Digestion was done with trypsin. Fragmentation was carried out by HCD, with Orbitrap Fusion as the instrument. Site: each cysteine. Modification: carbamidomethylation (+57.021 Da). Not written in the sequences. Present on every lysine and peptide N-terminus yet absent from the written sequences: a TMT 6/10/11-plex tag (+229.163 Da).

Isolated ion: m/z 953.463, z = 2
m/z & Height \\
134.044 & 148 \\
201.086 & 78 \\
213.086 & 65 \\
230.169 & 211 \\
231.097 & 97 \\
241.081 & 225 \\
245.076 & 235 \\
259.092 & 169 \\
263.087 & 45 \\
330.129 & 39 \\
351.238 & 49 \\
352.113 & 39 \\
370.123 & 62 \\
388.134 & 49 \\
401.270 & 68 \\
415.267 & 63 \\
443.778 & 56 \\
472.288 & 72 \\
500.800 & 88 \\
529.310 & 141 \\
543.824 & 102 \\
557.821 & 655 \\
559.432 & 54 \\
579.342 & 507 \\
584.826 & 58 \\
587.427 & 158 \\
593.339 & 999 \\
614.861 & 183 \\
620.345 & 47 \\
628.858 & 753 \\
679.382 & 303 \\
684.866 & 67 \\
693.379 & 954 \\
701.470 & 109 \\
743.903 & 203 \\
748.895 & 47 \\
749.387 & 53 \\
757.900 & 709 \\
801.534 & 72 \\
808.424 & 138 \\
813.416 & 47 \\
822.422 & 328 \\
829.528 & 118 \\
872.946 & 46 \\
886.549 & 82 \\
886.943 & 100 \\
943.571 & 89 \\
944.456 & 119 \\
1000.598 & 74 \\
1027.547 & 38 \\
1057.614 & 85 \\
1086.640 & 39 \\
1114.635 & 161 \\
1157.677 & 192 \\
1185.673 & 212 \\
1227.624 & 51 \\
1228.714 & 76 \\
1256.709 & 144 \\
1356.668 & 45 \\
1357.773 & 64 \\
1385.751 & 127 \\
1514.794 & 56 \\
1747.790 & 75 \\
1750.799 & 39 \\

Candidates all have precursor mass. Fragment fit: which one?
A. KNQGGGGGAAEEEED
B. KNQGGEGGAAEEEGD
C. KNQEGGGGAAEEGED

Chosen: A (KNQGGGGGAAEEEED). Matched b and y ions by option: 22 for A, 7 for B and 7 for C.

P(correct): 99%
Peak identities:
134.044 y(1)
263.087 y(2)
587.427 b(1)
701.470 b(2)
829.528 b(3)
886.549 b(4)
943.571 b(5)
1000.598 b(6)
1057.614 b(7)
529.310 b(7)^2+
1114.635 b(8)
557.821 b(8)^2+
1185.673 b(9)
593.339 b(9)^2+
1256.709 b(10)
628.858 b(10)^2+
1385.751 b(11)
693.379 b(11)^2+
1514.794 b(12)
757.900 b(12)^2+
822.422 b(13)^2+
886.943 b(14)^2+
245.076 y(2)-H2O
584.826 b(9)-NH3^2+
620.345 b(10)-NH3^2+
684.866 b(11)-NH3^2+
748.895 b(12)-H2O^2+
749.387 b(12)-NH3^2+
813.416 b(13)-H2O^2+
559.432 a(1)
801.534 a(3)
1086.640 a(8)
1157.677 a(9)
1228.714 a(10)
944.456 precursor-H2O^2+
201.086 AE internal
231.097 EE-CO internal
241.081 EE-H2O internal
259.092 EE internal
330.129 AEE internal
370.123 EEE-H2O internal
388.134 EEE internal
230.169 whole tag